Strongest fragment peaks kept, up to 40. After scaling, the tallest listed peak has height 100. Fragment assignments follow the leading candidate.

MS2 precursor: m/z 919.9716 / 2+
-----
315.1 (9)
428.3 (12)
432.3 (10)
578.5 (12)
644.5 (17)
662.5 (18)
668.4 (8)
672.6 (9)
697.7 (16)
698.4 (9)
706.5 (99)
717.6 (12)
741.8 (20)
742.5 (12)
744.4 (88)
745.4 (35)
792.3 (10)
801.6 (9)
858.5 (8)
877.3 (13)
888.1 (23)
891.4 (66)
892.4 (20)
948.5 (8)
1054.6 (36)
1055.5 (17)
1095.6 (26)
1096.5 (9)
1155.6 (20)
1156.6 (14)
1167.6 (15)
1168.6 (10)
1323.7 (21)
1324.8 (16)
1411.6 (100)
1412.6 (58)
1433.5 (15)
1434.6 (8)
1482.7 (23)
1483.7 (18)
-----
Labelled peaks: 428.3 b5 | 432.3 y4 | 706.5 y12²⁺ | 741.8 y13²⁺ | 744.4 y7 | 745.4 y7 iso1 | 891.4 y8 | 892.4 y8 iso1 | 948.5 b9 | 1054.6 y9 | 1055.5 y9 iso1 | 1095.6 b10 | 1096.5 b10 iso1 | 1167.6 y10 | 1168.6 y10 iso1 | 1411.6 y12 | 1412.6 y12 iso1 | 1482.7 y13 | 1483.7 y13 iso1
Candidate: ISGVAPM(ox)LYFPTNPTSK (90%)
Protein: Uncharacterized protein (TCDM_07495, V5DAE9)
Residues whose order the peaks leave open: I1-V4, P6-M7, P11-N13, P14-K17

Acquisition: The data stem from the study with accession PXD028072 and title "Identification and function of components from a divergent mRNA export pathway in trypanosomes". The sample derives from Trypanosoma cruzi Dm28c. Sample conditions: strain: Dm28c; genotype: wild type. The proteins had been digested by trypsin. Acquisition instrument: LTQ Orbitrap XL ETD. Fragment m/z values are accurate only to about 0.5.